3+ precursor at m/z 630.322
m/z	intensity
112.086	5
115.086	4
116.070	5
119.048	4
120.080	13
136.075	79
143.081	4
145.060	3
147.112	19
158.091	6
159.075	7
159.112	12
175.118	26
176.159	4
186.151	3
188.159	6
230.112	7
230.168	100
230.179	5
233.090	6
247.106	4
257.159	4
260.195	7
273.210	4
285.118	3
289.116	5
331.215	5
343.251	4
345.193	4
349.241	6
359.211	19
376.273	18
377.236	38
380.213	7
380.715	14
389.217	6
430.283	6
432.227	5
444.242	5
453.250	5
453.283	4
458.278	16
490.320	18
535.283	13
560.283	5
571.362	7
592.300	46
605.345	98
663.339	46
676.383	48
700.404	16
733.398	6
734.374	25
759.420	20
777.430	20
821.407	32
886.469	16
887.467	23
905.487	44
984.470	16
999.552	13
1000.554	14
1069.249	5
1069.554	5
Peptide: (+229.16)-FLDATQYSAAGSSSVR
Estimated probability: 99%
Modified residues: a TMT 6/10/11-plex tag on the N-terminus; Explained intensity: 70%; Bond coverage: 12 of 15; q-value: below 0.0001; Protein: Exocyst complex component 4 (Exoc4, Q62824); Location: 242-257; Residues whose order the peaks leave open: S12-V15
What each peak is:
ion	m/z
y1	175.118
y5	535.283
y6	592.300
y7	663.339
y8	734.374
y9	821.407
y10	984.470
b1	377.236
b2	490.320
b3	605.345
b4	676.383
b5	777.430
b6	905.487
y1-NH3	158.091
y2-NH3	257.159
b5-H2O	759.420
a1	349.241
internal AA-CO	115.086
internal AA	143.081
internal GS	145.060
internal SA	159.075
internal TQ	230.112
immonium R-NH3	112.086
immonium F	120.080
immonium Y	136.075
cleaved tag	230.168

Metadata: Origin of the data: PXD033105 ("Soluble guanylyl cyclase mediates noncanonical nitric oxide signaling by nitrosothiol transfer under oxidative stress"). The study covers Mus musculus and Rattus norvegicus. The proteins underwent trypsin digestion. The instrument was Q Exactive HF.